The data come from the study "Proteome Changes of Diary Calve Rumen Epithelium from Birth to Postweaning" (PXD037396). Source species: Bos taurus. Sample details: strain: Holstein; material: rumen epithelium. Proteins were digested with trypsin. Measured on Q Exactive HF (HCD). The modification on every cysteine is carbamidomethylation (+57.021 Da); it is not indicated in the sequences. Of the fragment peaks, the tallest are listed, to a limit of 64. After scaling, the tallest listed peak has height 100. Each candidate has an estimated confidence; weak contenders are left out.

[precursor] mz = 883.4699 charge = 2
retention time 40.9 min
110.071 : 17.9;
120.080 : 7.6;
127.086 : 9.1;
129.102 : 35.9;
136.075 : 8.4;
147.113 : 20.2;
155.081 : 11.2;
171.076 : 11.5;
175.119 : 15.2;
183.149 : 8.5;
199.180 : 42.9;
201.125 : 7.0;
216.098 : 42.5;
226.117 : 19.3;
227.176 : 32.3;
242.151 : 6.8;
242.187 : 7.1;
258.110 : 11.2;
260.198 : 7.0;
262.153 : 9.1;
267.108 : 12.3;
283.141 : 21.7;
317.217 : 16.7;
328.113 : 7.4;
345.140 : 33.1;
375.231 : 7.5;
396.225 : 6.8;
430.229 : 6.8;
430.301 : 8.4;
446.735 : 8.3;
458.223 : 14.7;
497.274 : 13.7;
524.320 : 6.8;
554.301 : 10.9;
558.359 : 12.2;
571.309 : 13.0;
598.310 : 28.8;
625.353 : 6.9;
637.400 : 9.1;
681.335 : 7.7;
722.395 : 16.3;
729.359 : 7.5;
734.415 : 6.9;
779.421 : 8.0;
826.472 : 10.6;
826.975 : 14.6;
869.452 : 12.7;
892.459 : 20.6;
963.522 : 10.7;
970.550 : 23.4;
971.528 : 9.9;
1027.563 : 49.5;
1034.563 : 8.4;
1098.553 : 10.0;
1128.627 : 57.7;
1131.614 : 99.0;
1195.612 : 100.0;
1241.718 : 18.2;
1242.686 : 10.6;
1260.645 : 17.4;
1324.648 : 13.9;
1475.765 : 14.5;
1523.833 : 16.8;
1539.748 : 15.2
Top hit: IISQEPAGTSM[Oxidation]FLLSR
Confidence: strong, 90%
Other possibilities: none
Precursor mass error: +9.7 ppm
Intensity explained: 43%
Backbone bonds with an ion: 8 of 15
Observed mass: 1764.925 Da
Explained peaks:
175.12,y1 +R
262.15,y2 +S
375.23,y3 +L
869.45,y7
1098.55,y10 +AGT
1195.61,y11 +P
598.31,y11(2+)
1324.65,y12 +E
1539.75,y14 +SQ
227.18,b2 +II
571.31,b5 +SQE
963.52,y9-CH4SO
1034.56,y10-CH4SO
1131.61,y11-CH4SO
199.18,a2
226.12,int PAG
345.14,int SQE
458.22,int ISQE
120.08,F immonium
Probable second peptide in the scan: LKGPQITGPSVEGALGLK (2+), giving y1 147.11, b2 242.19, y2 260.20, y3 317.22, y4 430.30, b5 524.32, y6 558.36, b6 637.40, y10 970.55, y12 1128.63, y16 1523.83